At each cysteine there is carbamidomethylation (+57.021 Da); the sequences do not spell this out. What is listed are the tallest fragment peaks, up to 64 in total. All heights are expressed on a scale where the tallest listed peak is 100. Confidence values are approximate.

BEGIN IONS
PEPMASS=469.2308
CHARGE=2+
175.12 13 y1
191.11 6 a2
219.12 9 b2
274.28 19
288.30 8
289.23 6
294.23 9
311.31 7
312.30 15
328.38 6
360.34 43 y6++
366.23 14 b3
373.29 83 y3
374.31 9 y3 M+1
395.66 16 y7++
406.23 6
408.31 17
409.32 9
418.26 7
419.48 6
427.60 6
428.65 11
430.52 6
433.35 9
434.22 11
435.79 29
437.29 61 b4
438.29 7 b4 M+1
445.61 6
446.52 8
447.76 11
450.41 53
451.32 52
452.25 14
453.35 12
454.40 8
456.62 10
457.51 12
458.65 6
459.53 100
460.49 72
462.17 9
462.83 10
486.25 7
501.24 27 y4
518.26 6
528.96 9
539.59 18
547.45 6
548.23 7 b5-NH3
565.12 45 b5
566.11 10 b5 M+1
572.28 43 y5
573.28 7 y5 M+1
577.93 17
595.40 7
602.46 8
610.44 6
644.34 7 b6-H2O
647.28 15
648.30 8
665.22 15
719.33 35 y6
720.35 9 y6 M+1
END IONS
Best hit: FAM(ox)AQPTR
Certainty: confident, 99%
Mods: oxidation on M3
Chemical formula: C40H64N12O12S
Theoretical neutral mass: 936.4487 Da
Bonds covered: 6 of 7
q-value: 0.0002
Residues the ladder does not order: P6-T7

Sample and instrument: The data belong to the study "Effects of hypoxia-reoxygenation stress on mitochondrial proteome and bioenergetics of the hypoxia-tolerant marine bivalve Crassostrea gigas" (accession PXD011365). organism=Magallana gigas. The peptides come from proteins digested with trypsin. The fragment scans are low resolution (about ±0.5 m/z).